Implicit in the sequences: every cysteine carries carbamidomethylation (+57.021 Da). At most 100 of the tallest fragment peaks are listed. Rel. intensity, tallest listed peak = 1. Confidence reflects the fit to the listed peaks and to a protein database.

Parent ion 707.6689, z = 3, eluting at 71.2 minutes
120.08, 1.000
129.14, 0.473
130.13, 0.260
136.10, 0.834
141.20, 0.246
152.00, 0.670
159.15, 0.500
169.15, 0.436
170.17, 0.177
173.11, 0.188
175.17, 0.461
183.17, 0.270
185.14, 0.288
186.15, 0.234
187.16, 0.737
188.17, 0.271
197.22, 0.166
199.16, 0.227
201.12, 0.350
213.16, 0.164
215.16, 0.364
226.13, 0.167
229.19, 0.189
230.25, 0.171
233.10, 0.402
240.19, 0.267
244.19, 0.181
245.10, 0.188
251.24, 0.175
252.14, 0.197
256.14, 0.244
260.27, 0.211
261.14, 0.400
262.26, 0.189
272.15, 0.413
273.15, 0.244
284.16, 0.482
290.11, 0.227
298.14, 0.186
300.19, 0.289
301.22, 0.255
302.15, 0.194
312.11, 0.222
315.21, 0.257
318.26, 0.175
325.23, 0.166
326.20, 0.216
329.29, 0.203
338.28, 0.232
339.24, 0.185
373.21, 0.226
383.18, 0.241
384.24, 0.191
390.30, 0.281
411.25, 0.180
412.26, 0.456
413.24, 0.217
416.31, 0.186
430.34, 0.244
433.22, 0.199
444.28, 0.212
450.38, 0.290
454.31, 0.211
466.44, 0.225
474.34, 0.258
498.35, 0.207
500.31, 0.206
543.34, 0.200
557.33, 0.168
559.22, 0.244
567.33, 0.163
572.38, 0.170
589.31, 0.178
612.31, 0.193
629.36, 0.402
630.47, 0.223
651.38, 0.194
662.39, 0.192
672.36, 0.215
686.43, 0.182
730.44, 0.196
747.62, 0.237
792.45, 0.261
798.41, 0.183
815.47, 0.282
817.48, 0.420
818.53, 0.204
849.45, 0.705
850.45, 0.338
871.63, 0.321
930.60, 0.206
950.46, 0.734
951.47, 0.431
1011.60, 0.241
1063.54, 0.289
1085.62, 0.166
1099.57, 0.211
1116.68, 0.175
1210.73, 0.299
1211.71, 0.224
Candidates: {"MEPAAPWQFLTGYYQYR": "99%"}
Elemental formula: C101H137N23O26S; Precursor error: +1.1 ppm; Matched intensity: 30%; Backbone bonds with an ion: 11 of 16; Protein: Phosphoethanolamine transferase EptC (eptC, P0CB39); Location: 190-206; Taxon: Escherichia coli; Measured neutral mass: 2119.985 Da
Annotation:
y1	175.17
y2	338.28
y3	466.44
y4	629.36
y4^2	315.21
y5	792.45
y6	849.45
y7	950.46
y8	1063.54
y9	1210.73
b2	261.14
b5	500.31
y4-17	612.31
b4-18	411.25
a2	233.10
imm(F)	120.08
imm(Y)	136.10
imm(W)	159.15
y6 isotope	850.45
y7 isotope	951.47
y9 isotope	1211.71

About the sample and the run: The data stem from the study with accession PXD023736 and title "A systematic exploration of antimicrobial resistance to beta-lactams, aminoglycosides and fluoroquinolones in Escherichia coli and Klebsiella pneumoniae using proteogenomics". Organism(s): Escherichia coli. Experimental condition: material: cell pellet; medium: Mueller-Hinton II broth; time: overnight culture. The protease used was trypsin. The fragmentation method was HCD, and the measurements were made on Orbitrap Fusion Lumos. The fragment scans are low resolution (about ±0.5 m/z).